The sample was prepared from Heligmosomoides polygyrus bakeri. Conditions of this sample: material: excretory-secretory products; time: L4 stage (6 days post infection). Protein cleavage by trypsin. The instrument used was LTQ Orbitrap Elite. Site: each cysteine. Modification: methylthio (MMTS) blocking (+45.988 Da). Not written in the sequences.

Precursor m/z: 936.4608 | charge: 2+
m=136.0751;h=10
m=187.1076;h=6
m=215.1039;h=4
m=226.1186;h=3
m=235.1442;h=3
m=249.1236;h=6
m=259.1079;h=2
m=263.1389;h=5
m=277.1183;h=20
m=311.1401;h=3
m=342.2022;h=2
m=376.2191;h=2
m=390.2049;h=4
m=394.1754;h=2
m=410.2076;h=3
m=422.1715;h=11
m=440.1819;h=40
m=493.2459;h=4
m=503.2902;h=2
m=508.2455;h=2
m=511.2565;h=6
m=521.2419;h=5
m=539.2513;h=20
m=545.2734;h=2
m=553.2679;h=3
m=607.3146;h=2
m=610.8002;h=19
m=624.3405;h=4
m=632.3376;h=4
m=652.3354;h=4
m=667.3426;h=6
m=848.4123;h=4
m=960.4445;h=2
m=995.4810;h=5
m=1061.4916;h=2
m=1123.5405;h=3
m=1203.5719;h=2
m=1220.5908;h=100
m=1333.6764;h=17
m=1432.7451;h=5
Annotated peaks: {"503.2902": "y(4)", "632.3376": "y(5)", "848.4123": "y(7)", "995.4810": "y(8)", "1123.5405": "y(9)", "1220.5908": "y(10)", "610.8002": "y(10)++", "1333.6764": "y(11)", "667.3426": "y(11)++", "1432.7451": "y(12)", "277.1183": "b(2)", "440.1819": "b(3)", "539.2513": "b(4)", "652.3354": "b(5)", "553.2679": "y(9)-H2O++", "1203.5719": "y(10)-NH3", "259.1079": "b(2)-H2O", "422.1715": "b(3)-H2O", "521.2419": "b(4)-H2O", "249.1236": "a(2)", "511.2565": "a(4)", "624.3405": "a(5)", "226.1186": "PQ internal", "235.1442": "YV-CO internal", "263.1389": "YV internal", "311.1401": "FY internal", "410.2076": "FYV internal", "136.0751": "immonium Y"}
Best candidate: EFYVLPQFTDELQSR (99%)
Modifications: none | Calculated monoisotopic mass: 1870.9101 Da | Precursor mass error: -1.6 ppm | Intensity explained: 90% | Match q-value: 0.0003 | Source protein: Peptidase_M13_N domain-containing protein (HPBE_LOCUS21180, A0A183GFK3) | Species: Heligmosomoides polygyrus | Stretches of unproven order: E1-F2, T9-D10, L12-R15